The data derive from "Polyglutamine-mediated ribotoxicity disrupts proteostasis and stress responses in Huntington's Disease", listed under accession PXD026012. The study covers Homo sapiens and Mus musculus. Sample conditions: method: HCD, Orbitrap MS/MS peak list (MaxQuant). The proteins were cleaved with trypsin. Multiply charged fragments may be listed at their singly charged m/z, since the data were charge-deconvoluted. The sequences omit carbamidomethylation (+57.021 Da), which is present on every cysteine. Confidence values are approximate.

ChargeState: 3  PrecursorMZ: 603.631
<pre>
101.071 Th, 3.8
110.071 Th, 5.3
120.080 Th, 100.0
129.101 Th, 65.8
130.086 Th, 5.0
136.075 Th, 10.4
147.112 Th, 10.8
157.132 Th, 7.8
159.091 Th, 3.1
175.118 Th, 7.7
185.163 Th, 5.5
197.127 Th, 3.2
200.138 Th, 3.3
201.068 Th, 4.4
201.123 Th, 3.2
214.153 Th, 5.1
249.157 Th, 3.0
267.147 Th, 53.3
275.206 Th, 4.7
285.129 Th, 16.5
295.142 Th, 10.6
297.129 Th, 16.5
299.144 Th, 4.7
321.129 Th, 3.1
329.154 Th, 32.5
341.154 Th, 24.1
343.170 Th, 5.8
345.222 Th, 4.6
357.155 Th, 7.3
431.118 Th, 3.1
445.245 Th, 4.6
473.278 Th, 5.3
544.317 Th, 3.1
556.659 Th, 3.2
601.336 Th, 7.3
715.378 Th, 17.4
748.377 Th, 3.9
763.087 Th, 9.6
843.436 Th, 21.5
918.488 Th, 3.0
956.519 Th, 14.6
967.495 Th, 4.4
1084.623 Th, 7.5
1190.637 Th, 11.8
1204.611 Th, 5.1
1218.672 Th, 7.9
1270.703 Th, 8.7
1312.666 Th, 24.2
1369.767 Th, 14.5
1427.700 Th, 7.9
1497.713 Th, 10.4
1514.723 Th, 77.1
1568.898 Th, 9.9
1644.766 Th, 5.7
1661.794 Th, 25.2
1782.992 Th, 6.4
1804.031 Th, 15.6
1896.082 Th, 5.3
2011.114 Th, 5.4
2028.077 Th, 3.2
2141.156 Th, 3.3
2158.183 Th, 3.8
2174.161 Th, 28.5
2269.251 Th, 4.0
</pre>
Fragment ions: 175.118: y1 +R, 345.222: y3 +GI, 473.278: y4 +Q, 544.317: y5 +A, 601.336: y6 +G, 715.378: y7 +N, 843.436: y8 +Q, 956.519: y9 +I, 1312.666: y11 +CK(+68.03), 1427.700: y12 +D, 1514.723: y13 +S, 1661.794: y14 +F, 295.142: b2 +FF, 1644.766: y14-NH3, 267.147: a2, 357.155: int CK(+68.03), 101.071: imm Q, 120.080: imm F
Proposed peptides:
#1 FFSDCK(+68.03)IQNGAQGIR (prob. 85%)
Mods: crotonylation on K6
Formula: C79H121N23O24S
Cleavages seen: 12 of 14
Measured neutral mass: 1807.871 Da
Order not fixed by the main ion series: C5-K6, G13-I14